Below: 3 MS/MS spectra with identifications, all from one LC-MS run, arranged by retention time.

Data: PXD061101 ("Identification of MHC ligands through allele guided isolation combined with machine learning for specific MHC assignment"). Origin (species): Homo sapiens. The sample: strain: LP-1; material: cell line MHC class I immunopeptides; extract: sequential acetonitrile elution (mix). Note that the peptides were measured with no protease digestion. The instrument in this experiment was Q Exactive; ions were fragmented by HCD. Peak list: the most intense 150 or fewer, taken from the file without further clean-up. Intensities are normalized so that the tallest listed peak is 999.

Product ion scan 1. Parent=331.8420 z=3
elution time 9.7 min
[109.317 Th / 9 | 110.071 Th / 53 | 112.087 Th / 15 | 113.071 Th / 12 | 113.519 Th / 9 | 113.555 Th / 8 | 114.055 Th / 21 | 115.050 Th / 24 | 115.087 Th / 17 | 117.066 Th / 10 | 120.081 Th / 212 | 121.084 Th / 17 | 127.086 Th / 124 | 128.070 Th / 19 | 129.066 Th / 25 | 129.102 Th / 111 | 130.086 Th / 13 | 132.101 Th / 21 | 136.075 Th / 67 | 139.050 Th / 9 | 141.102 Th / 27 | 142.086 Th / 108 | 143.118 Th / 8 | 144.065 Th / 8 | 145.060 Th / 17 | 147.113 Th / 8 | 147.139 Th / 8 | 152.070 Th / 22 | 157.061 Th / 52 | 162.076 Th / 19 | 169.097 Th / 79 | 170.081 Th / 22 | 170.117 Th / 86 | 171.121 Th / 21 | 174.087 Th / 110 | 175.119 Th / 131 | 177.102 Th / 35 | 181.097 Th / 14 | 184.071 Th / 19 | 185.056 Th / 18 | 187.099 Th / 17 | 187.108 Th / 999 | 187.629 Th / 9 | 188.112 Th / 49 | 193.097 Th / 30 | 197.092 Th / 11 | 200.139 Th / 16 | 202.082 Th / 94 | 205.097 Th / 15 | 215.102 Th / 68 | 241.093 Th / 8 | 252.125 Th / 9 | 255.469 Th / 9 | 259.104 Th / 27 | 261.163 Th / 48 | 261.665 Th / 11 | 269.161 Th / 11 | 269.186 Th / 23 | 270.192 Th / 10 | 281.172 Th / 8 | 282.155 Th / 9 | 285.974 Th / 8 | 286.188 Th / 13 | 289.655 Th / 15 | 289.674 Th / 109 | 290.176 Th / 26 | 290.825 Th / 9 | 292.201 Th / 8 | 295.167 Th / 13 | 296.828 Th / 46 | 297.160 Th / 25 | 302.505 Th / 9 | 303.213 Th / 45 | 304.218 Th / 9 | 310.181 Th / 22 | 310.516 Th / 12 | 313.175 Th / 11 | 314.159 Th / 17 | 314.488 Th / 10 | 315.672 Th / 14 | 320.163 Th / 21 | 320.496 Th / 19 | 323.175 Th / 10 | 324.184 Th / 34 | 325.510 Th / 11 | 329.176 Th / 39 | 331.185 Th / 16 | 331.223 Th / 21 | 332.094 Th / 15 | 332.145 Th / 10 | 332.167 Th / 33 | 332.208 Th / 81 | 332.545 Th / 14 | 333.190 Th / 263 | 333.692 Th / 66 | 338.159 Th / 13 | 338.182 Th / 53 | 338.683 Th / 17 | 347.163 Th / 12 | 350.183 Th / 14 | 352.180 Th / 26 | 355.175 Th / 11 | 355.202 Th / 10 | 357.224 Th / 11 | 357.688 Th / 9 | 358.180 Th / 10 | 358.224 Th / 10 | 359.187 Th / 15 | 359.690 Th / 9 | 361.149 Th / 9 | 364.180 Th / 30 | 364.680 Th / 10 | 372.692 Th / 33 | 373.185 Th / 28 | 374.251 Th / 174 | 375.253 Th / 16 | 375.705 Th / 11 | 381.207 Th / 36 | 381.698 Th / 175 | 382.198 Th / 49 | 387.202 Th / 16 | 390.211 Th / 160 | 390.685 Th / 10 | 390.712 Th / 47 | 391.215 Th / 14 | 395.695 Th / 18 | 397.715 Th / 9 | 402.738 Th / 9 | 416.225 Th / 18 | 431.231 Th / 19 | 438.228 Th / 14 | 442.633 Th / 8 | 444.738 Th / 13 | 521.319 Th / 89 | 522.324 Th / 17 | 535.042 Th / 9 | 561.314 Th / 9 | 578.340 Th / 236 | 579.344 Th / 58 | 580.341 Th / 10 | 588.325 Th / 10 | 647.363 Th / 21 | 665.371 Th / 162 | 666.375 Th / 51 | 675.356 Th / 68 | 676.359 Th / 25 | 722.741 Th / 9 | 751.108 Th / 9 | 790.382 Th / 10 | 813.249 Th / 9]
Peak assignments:
112.087,imm R-NH3
117.066,int SG-CO
120.081,imm F
121.084,imm F iso1
145.060,int SG
174.087,int NS-CO
175.119,y1+
177.102,int GF-CO
184.071,int NS-H2O
187.108,a2+
187.629,y3++
188.112,a2+ iso1
197.092,b2-H2O+
200.139,int AK
202.082,int NS
205.097,int GF
215.102,b2+
241.093,int NSG-H2O
259.104,int NSG
261.163,y4++
261.665,y4++ iso1
286.188,y2-NH3+
289.674,y5++
290.176,y5++ iso1
303.213,y2+
304.218,y2+ iso1
324.184,y6-H2O++
357.224,y3-NH3+
374.251,y3+
375.253,y3+ iso1
381.207,y7-H2O++
381.698,y7-NH3++
382.198,y7-NH3++ iso1
390.211,y7++
390.712,y7++ iso1
391.215,y7++ iso2
431.231,y8-NH3++
521.319,y4+
522.324,y4+ iso1
561.314,y5-NH3+
578.340,y5+
579.344,y5+ iso1
647.363,y6-H2O+
665.371,y6+
666.375,y6+ iso1
Shortlist: {"DVNSGFAKR": "confident, 99%"}
PTMs: none
Molecular formula: C42H68N14O14
Precursor error: +0.2 ppm
Bonds covered: 7 of 8
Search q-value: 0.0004
Protein match: Kinesin-like protein KIF18A (KIF18A, Q8NI77)

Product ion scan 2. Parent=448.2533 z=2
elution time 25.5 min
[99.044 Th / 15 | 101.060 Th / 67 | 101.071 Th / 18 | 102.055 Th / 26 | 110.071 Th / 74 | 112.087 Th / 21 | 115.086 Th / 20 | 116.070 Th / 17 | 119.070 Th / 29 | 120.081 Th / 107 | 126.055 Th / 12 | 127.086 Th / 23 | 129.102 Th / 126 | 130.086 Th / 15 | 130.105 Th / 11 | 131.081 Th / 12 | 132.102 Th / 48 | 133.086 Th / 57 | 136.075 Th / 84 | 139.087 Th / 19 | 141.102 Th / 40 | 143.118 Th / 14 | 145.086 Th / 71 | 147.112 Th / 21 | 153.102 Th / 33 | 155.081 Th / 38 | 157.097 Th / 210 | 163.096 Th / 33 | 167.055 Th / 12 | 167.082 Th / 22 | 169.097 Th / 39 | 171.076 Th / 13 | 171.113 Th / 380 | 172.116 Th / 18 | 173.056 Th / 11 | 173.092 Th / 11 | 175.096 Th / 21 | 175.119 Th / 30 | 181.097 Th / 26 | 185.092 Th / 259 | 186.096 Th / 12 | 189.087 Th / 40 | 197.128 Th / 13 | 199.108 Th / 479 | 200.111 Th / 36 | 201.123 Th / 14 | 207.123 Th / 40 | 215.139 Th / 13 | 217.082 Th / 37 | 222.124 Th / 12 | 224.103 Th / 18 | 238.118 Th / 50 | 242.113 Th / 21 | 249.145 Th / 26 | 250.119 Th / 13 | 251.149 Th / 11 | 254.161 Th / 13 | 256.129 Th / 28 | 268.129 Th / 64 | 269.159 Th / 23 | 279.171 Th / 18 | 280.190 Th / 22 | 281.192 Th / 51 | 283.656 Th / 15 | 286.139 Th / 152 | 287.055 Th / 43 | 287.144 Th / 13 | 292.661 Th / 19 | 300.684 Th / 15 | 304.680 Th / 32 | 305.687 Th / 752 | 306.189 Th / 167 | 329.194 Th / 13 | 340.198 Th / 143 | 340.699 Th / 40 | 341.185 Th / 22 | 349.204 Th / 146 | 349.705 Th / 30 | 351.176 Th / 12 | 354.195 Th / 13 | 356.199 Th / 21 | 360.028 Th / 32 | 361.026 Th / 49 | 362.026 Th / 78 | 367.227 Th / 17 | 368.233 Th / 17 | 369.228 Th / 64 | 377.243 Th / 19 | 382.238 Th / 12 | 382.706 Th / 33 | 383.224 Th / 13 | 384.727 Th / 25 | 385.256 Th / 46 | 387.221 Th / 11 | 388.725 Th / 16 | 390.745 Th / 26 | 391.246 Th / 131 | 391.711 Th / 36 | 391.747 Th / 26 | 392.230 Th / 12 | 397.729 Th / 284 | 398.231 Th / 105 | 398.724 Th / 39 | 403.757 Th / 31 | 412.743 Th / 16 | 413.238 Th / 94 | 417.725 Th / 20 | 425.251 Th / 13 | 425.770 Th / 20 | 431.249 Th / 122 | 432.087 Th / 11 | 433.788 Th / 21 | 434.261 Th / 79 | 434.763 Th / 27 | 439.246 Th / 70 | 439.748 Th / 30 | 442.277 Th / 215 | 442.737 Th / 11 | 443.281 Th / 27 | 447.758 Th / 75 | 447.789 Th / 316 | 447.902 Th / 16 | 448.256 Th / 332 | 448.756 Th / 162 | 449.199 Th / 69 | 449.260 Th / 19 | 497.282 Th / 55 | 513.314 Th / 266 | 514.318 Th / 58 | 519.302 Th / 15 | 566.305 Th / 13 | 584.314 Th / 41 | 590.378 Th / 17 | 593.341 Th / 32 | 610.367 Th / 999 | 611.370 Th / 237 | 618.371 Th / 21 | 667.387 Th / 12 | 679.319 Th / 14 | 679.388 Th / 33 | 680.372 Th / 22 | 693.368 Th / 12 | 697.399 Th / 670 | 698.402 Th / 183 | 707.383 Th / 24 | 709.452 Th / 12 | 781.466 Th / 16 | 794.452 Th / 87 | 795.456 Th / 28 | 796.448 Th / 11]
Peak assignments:
112.087,imm R-NH3
127.086,int GP-CO
132.102,y1+
141.102,int PA-CO
155.081,int GP
157.097,int PS-CO
167.082,int PS-H2O
169.097,int PA
171.113,a2+
172.116,a2+ iso1
181.097,b2-H2O+
185.092,int PS
186.096,int PS iso1
199.108,b2+
200.111,b2+ iso1
238.118,int SPA-H2O
254.161,int PR
256.129,int SPA
268.129,b3-H2O+
286.139,b3+
287.144,b3+ iso1
305.687,y6++
306.189,y6++ iso1
340.198,y7-H2O++
340.699,y7-H2O++ iso1
349.204,y7++
349.705,y7++ iso1
382.706,b8++
385.256,y3+
388.725,y8-H2O++
397.729,y8++
398.231,y8++ iso1
425.251,y4-NH3+
439.246,parent-H2O++
439.748,parent-H2O++ iso1
442.277,y4+
443.281,y4+ iso1
448.256,parent++
448.756,parent++ iso1
449.260,parent++ iso2
513.314,y5+
514.318,y5+ iso1
593.341,y6-NH3+
610.367,y6+
611.370,y6+ iso1
679.388,y7-H2O+
680.372,y7-NH3+
697.399,y7+
698.402,y7+ iso1
794.452,y8+
795.456,y8+ iso1
Shortlist: {"TPSPAGPRL": "confident, 99%"}
PTMs: none
Molecular formula: C39H66N12O12
Precursor error: -0.3 ppm
Bonds covered: 7 of 8
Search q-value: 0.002
Protein match: Glycerol-3-phosphate acyltransferase 2, mitochondrial (GPAT2, Q6NUI2)

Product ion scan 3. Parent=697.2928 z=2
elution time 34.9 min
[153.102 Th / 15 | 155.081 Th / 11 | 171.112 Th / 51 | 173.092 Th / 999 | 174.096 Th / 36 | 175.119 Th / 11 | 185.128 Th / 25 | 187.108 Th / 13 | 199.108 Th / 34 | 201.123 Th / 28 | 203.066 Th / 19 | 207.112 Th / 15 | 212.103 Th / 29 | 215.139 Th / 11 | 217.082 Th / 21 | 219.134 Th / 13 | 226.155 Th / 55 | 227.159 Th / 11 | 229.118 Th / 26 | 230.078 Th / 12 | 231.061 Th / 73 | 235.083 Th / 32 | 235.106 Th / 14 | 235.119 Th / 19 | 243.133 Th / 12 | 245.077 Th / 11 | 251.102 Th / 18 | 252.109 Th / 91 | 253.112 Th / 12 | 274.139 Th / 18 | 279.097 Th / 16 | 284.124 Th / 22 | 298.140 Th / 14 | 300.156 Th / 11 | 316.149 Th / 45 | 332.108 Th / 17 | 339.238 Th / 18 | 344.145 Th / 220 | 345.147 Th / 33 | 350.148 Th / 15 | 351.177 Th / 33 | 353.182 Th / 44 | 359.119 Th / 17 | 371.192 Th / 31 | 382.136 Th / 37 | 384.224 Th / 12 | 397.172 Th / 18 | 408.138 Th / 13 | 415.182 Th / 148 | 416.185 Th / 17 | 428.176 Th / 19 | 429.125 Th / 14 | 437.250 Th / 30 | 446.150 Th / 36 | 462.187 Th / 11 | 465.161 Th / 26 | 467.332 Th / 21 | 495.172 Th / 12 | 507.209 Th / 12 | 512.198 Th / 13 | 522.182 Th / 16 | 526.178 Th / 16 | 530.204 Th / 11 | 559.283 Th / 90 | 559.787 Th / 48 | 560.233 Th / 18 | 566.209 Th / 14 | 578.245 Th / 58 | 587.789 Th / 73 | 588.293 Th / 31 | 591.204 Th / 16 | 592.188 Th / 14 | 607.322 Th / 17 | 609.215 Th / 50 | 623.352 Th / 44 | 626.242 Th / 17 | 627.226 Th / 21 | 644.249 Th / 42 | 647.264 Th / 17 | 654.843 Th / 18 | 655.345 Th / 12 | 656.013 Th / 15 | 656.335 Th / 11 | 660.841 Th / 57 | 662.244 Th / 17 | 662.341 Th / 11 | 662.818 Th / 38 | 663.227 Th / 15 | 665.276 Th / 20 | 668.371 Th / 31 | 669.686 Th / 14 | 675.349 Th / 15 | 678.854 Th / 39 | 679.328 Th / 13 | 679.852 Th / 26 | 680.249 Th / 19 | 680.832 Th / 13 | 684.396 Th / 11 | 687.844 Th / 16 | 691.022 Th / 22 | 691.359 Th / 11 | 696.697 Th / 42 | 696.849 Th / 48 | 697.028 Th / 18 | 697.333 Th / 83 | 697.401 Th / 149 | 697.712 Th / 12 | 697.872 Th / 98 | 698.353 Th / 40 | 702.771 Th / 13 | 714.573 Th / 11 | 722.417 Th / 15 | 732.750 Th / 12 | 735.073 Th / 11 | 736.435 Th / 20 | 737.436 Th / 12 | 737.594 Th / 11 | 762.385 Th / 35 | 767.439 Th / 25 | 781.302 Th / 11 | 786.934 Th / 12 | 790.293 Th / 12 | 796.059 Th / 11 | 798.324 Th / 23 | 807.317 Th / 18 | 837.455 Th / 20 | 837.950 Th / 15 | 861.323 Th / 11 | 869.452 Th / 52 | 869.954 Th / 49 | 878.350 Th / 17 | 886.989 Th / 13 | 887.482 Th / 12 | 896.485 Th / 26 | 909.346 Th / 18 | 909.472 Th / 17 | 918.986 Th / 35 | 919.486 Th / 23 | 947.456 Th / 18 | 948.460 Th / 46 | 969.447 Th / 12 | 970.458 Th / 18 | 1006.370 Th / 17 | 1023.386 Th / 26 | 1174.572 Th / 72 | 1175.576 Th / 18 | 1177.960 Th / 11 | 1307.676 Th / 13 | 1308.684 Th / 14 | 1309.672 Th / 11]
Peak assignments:
155.081,y2-H2O+
171.112,int PT-CO
173.092,y2+
174.096,y2+ iso1
185.128,int IA
199.108,int PT
201.123,int DI-CO
203.066,a2+
207.112,int AY-CO
212.103,int NP
217.082,int SE
229.118,int DI
230.078,int DN
231.061,b2+
235.106,int AY
245.077,int ED
251.102,int YS
274.139,y3+
300.156,int DIA
316.149,a3+
332.108,int SED
344.145,b3+
345.147,b3+ iso1
353.182,y4-H2O+
359.119,int EDN
371.192,y4+
397.172,b4-H2O+
415.182,b4+
416.185,b4+ iso1
428.176,int DNPT
446.150,int SEDN
495.172,int YSED
560.233,b5-H2O+
578.245,b5+
647.264,b6-H2O+
665.276,b6+
798.324,y8-H2O+
909.346,b8+
1006.370,b9-NH3+
1023.386,b9+
Shortlist: {"DDIAYSEDNPTPG": "confident, 99%"}
PTMs: none
Molecular formula: C58H84N14O26
Precursor error: +2.1 ppm
Bonds covered: 9 of 12
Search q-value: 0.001
Protein match: Legumain (LGMN, Q99538)